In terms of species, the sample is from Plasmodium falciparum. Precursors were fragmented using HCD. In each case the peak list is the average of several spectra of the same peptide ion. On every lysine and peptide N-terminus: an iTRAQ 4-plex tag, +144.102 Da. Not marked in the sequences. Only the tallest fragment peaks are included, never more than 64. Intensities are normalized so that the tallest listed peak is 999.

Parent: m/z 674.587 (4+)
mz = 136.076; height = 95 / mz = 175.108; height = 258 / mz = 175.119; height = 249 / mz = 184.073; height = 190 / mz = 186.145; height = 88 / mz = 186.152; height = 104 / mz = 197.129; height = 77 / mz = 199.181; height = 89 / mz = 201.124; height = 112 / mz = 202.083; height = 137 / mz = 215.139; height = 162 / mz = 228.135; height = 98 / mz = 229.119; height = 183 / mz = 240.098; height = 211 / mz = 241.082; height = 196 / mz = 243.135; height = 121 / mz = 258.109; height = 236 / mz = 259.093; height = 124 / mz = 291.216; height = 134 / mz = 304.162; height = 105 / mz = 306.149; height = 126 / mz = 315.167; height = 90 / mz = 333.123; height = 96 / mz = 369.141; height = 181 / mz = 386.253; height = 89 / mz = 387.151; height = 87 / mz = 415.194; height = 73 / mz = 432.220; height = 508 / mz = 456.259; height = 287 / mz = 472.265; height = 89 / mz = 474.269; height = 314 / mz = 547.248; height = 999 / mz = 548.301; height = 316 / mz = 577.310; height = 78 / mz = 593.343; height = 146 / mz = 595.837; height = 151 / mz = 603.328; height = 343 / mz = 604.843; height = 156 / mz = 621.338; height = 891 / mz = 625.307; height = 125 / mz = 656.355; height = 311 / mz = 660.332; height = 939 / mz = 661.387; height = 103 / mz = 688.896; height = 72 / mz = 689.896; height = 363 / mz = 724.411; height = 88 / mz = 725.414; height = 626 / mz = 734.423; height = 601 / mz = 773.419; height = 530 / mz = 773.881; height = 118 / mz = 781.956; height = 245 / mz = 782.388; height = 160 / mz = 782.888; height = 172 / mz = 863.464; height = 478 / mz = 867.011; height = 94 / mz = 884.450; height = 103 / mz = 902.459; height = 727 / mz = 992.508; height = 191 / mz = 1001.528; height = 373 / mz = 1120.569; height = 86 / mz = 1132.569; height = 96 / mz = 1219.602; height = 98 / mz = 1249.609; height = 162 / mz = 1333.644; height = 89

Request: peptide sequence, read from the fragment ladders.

The precursor sits at m/z 674.587 with charge 4+, so the neutral mass is 2694.319 Da.

y ions: C-terminus first, starting mass water plus a proton (19.018):
y1 175.119: +156.101 = R
y2 304.162: +129.043 = E
y3 432.220: +128.058 = Q
y4 547.248: +115.028 = D
y5 660.332: +113.084 = L/I
y6 773.419: +113.087 = L/I
y7 902.459: +129.040 = E
y8 1001.528: +99.069 = V
y9 1132.569: +131.041 = M
y10 1219.602: +87.033 = S
y11 1333.644: +114.042 = N
From the last y ion to the whole peptide (MH+): 1361.68 = residues not identified by this step

b ladder, read from the N-terminal end, beginning with a proton (1.007):
b? 474.269: +473.262 = residues not identified by this step
b? 621.338: +147.069 = F
b? 734.423: +113.085 = L/I
b? 863.464: +129.041 = E
b? 992.508: +129.044 = E
b? 1120.569: +128.061 = Q
b? 1249.609: +129.040 = E

The complement of y 1333.644 lies 113.08 from b 1249.609: L/I

These steps get as far as [473.262 Da]FLEEQELNSMVELLDQER, leaving the gaps open. Each L may be isoleucine.

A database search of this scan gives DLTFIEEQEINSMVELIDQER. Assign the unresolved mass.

473.262: [iTRAQ4plex]-DLT, 473.261 by calculation
Calculated mass 2694.318 Da; observed 2694.319 Da.

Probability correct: 0.99
Peak assignments: y1 (175.119) | int(NS-H2O) (184.073) | int(LT-H2O) (197.129) | int(VE-CO) (201.124) | int(NS) (202.083) | int(LT) (215.139) | int(IN) (228.135) | int(VE) (229.119) | int(EQ-H2O) (240.098) | int(EE-H2O) (241.082) | int(IE) (243.135) | int(EQ) (258.109) | int(EE) (259.093) | y2 (304.162) | int(INS) (315.167) | int(NSM) (333.123) | int(EEQ-H2O) (369.141) | int(EEQ) (387.151) | y3-NH3 (415.194) | y3 (432.220) | b3-H2O (456.259) | b3 (474.269) | y4 (547.248) | a4 (593.343) | b4-H2O (603.328) | b4 (621.338) | y5 (660.332) | b5 (734.423) | y6 (773.419) | b6 (863.464) | y7-H2O (884.450) | y7 (902.459) | b7 (992.508) | y8 (1001.528) | b8 (1120.569) | y9 (1132.569) | y10 (1219.602) | b9 (1249.609) | y11 (1333.644)